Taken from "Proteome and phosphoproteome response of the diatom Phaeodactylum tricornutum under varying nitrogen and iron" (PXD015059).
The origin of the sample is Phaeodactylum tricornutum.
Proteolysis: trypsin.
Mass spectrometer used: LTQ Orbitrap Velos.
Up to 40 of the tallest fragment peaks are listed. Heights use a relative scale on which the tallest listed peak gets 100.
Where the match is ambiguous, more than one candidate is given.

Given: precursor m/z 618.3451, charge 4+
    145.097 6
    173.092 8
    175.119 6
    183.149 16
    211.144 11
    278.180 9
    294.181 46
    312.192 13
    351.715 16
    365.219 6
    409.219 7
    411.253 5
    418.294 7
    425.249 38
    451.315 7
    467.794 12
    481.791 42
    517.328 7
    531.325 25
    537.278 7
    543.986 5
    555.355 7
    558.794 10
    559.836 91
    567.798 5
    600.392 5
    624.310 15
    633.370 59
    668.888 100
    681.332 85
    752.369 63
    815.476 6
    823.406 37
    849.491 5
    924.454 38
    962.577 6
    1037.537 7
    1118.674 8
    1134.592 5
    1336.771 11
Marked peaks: y1 (175.12) | y3 (409.22) | y4 (537.28) | y5 (624.31) | y6 (681.33) | y7 (752.37) | y8 (823.41) | y9 (924.45) | y10 (1037.54) | y11 (1134.59) | y11²⁺ (567.80) | b1 (418.29) | b2 (555.36) | b2²⁺ (278.18) | b3²⁺ (351.72) | b4 (849.49) | b4²⁺ (425.25) | b5 (962.58) | b5²⁺ (481.79) | b6²⁺ (531.33) | b7 (1118.67) | b7²⁺ (559.84) | b8²⁺ (633.37) | b9 (1336.77) | b9²⁺ (668.89) | y11-H2O²⁺ (558.79) | b12-H2O²⁺ (815.48) | int. TA-CO (145.10) | int. TA (173.09) | int. PL-CO (183.15) | int. PL (211.14) | int. PLT-H2O (294.18) | int. PLT (312.19)
Putative IDs:
- (itraq8)-LHFFLVGFAPLTAAGSQSFR	0.99
Elemental formula: C111[13C]7H176N29[15N]O28
Calculated monoisotopic mass: 2469.3476 Da
Bond coverage: 18 of 19
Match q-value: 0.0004
Precursor neutral mass: 2469.351 Da
Order not fixed by the main ion series: S18-F19